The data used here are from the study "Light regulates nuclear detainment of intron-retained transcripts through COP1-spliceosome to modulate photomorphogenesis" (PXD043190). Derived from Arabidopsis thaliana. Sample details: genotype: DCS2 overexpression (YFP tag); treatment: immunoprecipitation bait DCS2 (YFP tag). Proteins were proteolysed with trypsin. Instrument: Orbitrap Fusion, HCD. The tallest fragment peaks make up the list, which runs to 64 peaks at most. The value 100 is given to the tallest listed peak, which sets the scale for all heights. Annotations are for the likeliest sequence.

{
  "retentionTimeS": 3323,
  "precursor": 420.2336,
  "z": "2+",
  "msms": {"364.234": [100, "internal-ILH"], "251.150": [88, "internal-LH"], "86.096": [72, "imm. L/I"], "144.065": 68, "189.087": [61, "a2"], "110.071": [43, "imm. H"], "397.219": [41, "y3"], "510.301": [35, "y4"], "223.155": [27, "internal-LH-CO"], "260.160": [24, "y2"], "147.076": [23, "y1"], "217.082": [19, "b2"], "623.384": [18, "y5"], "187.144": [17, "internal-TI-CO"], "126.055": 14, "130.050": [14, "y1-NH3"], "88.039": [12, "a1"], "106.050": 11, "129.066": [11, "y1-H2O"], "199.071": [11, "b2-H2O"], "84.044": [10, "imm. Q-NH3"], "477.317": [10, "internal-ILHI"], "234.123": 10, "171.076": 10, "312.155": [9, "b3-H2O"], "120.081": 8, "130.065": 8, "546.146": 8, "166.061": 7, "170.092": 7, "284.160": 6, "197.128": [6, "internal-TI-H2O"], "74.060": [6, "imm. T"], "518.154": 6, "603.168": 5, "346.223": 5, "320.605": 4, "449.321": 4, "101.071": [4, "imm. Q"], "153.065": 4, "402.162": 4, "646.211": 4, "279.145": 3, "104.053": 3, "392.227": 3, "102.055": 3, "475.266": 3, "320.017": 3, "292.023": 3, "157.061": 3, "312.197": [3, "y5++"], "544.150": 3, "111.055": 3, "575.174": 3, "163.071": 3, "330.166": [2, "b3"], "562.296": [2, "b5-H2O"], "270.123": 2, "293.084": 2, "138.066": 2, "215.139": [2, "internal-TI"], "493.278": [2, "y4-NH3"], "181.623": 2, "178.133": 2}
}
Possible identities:
* DTILHIQ (prob. 98%)
Elemental formula: C37H62N10O12
Monoisotopic mass: 838.4549 Da
Precursor mass error: -2.6 ppm
Backbone bonds with an ion: 5 of 6
Precursor neutral mass: 838.453 Da